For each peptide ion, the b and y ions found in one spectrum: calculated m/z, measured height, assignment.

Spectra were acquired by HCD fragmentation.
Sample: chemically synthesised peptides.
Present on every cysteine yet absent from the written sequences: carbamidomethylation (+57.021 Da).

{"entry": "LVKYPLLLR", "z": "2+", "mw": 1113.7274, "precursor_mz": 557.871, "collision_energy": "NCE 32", "moz": [175.119,213.160,288.203,306.216,341.255,387.747,401.287,451.795,501.329,504.318,514.371,611.424,774.487,902.582,1001.651], "intensity": [10,10,2,6,4,2,2,27,4,18,2,100,55,37,2], "annotation": ["y_1","b_2","y_2","y_5(2+)","b_3","y_6(2+)","y_3","y_7(2+)","y_8(2+)","b_4","y_4","y_5","y_6","y_7","y_8"]}

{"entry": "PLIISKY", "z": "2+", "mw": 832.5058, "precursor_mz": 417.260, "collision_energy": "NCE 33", "moz": [182.081,211.144,310.176,324.228,397.208,437.312,510.292,524.344,623.376,736.460], "intensity": [22,100,44,36,60,4,27,2,29,12], "annotation": ["y_1","b_2","y_2","b_3","y_3","b_4","y_4","b_5","y_5","y_6"]}

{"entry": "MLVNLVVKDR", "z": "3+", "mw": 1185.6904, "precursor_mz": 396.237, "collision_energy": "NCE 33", "moz": [175.119,245.132,259.158,290.146,308.692,344.200,365.235,418.241,422.256,458.243,471.790,517.309,528.332,571.327,616.378,729.462,843.505,942.573], "intensity": [45,13,4,11,6,2,14,33,22,3,18,100,6,2,81,38,50,3], "annotation": ["y_1","b_2","y_4(2+)","y_2","y_5(2+)","b_3","y_6(2+)","y_3","y_7(2+)","b_4","y_8(2+)","y_4","y_9(2+)","b_5","y_5","y_6","y_7","y_8"]}

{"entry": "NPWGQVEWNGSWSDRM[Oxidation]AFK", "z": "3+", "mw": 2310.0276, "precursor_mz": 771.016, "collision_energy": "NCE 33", "moz": [147.113,183.113,212.103,294.181,334.681,365.218,398.182,455.204,512.254,528.750,572.266,583.262,600.777,657.798,668.355,682.331,750.838,811.373,815.359,864.894,870.414,928.923,957.434,1050.473,1056.493,1143.525,1200.547,1314.590,1500.669,1629.711], "intensity": [27,3,17,21,7,7,45,10,2,4,10,11,16,18,16,7,40,8,47,50,21,10,100,33,11,7,20,15,7,3], "annotation": ["y_1","y_3(2+)","b_2","y_2","y_5(2+)","y_3","b_3","b_4","y_4","y_8(2+)","y_9(2+)","b_5","y_10(2+)","y_11(2+)","y_5","b_6","y_12(2+)","b_7","y_13(2+)","y_14(2+)","y_7","y_15(2+)","y_16(2+)","y_17(2+)","y_8","y_9","y_10","y_11","y_12","y_13"]}

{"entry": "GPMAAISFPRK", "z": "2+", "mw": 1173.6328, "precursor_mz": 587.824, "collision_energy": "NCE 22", "moz": [155.081,286.122,357.159,400.267,428.196,445.266,510.787,541.280,547.335,559.313,628.312,634.367,747.451,775.381,818.488,889.525,1020.566,1028.535], "intensity": [12,16,30,24,55,20,15,44,35,9,20,100,62,4,64,36,15,4], "annotation": ["b_2","b_3","b_4","y_3","b_5","y_8(2+)","y_9(2+)","b_6","y_4","y_10(2+)","b_7","y_5","y_6","b_8","y_7","y_8","y_9","b_10"]}

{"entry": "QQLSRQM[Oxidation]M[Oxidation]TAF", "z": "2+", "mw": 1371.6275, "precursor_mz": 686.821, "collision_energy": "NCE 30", "moz": [166.086,237.123,257.124,338.171,370.208,444.721,502.220,518.239,568.763,604.282,613.342,741.400,888.436,1003.434,1035.471,1116.518,1136.519], "intensity": [29,26,100,9,14,26,20,37,48,37,40,27,39,32,16,15,12], "annotation": ["y_1","y_2","b_2","y_3","b_3","b_7(2+)","y_8(2+)","b_8(2+)","b_9(2+)","b_10(2+)","b_5","b_6","b_7","y_8","b_8","y_9","b_9"]}

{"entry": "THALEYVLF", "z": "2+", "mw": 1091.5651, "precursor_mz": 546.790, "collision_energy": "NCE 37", "moz": [166.086,239.114,279.170,310.151,423.235,552.278,715.341,814.409], "intensity": [100,39,31,57,26,75,83,30], "annotation": ["y_1","b_2","y_2","b_3","b_4","b_5","b_6","b_7"]}

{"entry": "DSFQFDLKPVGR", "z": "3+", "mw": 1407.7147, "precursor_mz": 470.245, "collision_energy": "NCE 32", "moz": [175.119,203.066,214.634,232.140,278.682,331.209,335.224,392.737,428.262,466.272,530.301,556.357,603.835,647.351,669.441,784.468,931.536,1059.595], "intensity": [4,11,8,5,4,4,6,7,100,27,7,17,16,2,16,18,23,1], "annotation": ["y_1","b_2","y_4(2+)","y_2","y_5(2+)","y_3","y_6(2+)","y_7(2+)","y_4","y_8(2+)","y_9(2+)","y_5","y_10(2+)","y_11(2+)","y_6","y_7","y_8","y_9"]}

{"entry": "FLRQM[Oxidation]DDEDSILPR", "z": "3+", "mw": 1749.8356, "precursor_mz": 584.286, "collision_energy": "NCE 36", "moz": [175.119,261.160,272.172,346.681,385.256,404.195,417.261,461.708,498.340,545.319,585.372,692.355,700.399,745.849,802.391,807.382,829.441,922.409,944.468,1051.451,1059.495,1166.478,1253.510], "intensity": [34,7,70,2,83,5,20,10,48,11,100,7,70,6,6,10,23,18,7,6,5,6,4], "annotation": ["y_1","b_2","y_2","b_5(2+)","y_3","b_6(2+)","b_3","b_7(2+)","y_4","b_4","y_5","b_5","y_6","y_12(2+)","y_13(2+)","b_6","y_7","b_7","y_8","b_8","y_9","b_9","b_10"]}

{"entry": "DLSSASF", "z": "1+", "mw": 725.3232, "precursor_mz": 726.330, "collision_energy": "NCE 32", "moz": [166.086,229.118,253.118,316.150,324.155,403.182,411.187,474.219,498.219,561.251], "intensity": [16,100,59,34,9,5,12,14,7,7], "annotation": ["y_1","b_2","y_2","b_3","y_3","b_4","y_4","b_5","y_5","b_6"]}

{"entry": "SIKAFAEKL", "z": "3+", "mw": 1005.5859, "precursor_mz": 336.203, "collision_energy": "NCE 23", "moz": [132.102,201.123,230.642,260.197,304.176,389.239,400.255,403.742,460.277,547.324,607.345,678.382,806.477], "intensity": [17,19,9,29,5,26,22,100,84,15,17,35,6], "annotation": ["y_1","b_2","y_4(2+)","y_2","y_5(2+)","y_3","b_4","y_7(2+)","y_4","b_5","y_5","y_6","y_7"]}